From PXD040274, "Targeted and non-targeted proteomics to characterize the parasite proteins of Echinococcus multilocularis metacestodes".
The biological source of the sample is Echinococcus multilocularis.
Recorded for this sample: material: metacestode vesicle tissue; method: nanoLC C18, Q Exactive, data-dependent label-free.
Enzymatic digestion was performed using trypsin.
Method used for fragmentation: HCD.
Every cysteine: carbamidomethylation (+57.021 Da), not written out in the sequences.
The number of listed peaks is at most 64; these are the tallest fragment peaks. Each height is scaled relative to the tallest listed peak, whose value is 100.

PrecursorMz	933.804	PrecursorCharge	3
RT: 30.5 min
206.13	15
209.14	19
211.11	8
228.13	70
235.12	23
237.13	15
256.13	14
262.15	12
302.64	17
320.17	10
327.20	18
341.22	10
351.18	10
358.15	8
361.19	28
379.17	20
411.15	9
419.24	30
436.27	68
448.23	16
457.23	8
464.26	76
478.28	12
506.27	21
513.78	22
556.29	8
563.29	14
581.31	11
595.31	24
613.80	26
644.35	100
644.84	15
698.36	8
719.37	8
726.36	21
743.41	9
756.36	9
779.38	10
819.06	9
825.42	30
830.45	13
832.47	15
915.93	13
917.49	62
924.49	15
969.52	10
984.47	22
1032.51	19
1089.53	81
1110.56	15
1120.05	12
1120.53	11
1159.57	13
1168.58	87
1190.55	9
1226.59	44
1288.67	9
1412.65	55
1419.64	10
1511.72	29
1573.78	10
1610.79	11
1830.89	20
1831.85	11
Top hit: LNVHPSAIHGYVVGEHGDSSVPVWSR (very strong, 99%)
PTMs: none
Formula: C125H187N37O37
Backbone bonds with an ion: 20 of 25
Observed mass: 2798.390 Da
Ions assigned: 262.15 (y_2) | 448.23 (y_3) | 644.35 (y_5) | 743.41 (y_6) | 830.45 (y_7) | 917.49 (y_8) | 1032.51 (y_9) | 1089.53 (y_10) | 1226.59 (y_11) | 613.80 (y_11++) | 1412.65 (y_13) | 1511.72 (y_14) | 756.36 (y_14++) | 1610.79 (y_15) | 1830.89 (y_17) | 915.93 (y_17++) | 984.47 (y_18++) | 1120.05 (y_21++) | 1168.58 (y_22++) | 228.13 (b_2) | 327.20 (b_3) | 464.26 (b_4) | 719.37 (b_7) | 832.47 (b_8) | 969.52 (b_9) | 513.78 (b_10++) | 595.31 (b_11++) | 1288.67 (b_12) | 644.84 (b_12++) | 1159.57 (y_22-H2O++) | 211.11 (b_2-NH3) | 436.27 (a_4) | 209.14 (internal VH-CO) | 235.12 (internal HP) | 237.13 (internal VH) | 256.13 (internal PSA) | 351.18 (internal NVH) | 358.15 (internal HGY) | 506.27 (internal PSAIH) | 563.29 (internal PSAIHG)